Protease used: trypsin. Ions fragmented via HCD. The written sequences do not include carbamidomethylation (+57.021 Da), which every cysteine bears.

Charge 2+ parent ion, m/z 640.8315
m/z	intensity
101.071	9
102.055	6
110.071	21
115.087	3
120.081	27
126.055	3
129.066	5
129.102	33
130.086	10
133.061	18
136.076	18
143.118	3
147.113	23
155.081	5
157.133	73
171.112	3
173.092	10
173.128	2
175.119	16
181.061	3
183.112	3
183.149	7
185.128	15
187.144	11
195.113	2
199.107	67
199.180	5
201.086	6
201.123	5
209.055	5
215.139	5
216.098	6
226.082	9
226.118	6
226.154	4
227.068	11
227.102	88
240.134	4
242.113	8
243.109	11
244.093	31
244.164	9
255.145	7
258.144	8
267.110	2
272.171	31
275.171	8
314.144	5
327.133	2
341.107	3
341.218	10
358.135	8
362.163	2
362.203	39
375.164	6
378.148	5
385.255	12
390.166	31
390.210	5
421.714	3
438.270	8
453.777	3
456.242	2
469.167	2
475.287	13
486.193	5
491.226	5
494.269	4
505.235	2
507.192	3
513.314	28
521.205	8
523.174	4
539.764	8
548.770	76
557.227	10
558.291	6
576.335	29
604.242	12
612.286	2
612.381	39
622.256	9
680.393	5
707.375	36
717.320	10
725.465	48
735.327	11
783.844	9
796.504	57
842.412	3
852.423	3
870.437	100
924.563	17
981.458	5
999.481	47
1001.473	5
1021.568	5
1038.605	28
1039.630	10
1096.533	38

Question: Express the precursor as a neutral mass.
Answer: First m/z − 1.00728, then × 2: 1279.648 Da.

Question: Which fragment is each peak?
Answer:
y7 870.437
y9^2 548.770
a2 157.133
y8 999.481
y3 362.203
y9 1096.533
y6 707.375
y1-H2O 129.102
int(PEY) 390.166
y5 576.335
y1 147.113
imm. Y 136.076
b2 185.128
y4 475.287
y1-NH3 130.086
int(PEYMT) 622.256
imm. Q 101.071
int(PEYM) 521.205
y9-H2O^2 539.764
y2 275.171
y2-NH3 258.144
imm. E 102.055
y7-H2O 852.423

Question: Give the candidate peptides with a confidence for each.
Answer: {"AIPEYMTISQK": 0.99}
Apparently also in the isolation window: DQNQALVQLPR (2+, m/z 641.35): y1 175.119, b2 244.093, y2 272.171, b3 358.135, y3 385.255, b4 486.193, y4 513.314, b5 557.227, y5 612.381, y6 725.465, y7 796.504, y8 924.563, y9 1038.605